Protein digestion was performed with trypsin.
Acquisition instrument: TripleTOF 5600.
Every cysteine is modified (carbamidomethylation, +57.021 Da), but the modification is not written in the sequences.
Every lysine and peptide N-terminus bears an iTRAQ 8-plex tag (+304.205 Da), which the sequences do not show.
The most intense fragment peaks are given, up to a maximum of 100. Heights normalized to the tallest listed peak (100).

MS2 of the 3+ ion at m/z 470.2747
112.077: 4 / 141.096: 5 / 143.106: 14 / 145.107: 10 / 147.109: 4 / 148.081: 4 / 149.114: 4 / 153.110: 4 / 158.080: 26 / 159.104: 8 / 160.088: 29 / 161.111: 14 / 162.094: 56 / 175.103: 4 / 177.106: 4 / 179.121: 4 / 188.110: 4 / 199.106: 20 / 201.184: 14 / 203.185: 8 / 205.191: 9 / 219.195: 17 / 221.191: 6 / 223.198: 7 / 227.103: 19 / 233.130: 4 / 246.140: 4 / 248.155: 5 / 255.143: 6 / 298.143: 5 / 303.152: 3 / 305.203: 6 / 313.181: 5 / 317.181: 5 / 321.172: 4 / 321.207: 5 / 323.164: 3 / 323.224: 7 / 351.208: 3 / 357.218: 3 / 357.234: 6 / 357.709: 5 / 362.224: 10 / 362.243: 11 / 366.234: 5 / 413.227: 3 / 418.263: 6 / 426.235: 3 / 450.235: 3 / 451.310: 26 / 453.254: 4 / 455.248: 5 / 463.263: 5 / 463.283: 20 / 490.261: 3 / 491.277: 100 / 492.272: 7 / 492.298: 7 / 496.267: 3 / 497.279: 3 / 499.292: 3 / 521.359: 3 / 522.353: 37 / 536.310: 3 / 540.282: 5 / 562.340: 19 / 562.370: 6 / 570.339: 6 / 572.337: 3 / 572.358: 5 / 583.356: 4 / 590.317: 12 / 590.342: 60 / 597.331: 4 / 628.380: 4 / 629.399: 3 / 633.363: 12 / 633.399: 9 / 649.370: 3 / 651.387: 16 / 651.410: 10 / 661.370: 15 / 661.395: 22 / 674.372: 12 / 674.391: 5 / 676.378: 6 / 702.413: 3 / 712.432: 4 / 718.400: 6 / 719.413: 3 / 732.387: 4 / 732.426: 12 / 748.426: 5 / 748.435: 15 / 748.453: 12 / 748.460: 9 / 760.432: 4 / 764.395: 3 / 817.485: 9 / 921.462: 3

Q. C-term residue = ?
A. Residue: lysine (K).

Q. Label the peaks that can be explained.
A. [(451.310, "y1"), (522.353, "y2"), (651.387, "y3"), (748.453, "y4"), (491.277, "b2"), (590.342, "b3"), (661.370, "b4"), (633.399, "y3-H2O"), (572.337, "b3-H2O"), (463.283, "a2"), (562.340, "a3")]

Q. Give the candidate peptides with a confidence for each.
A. GEVAPEAK
Estimated probability: 0.99
Competing matches: -

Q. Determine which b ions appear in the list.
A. b2, b3 and b4.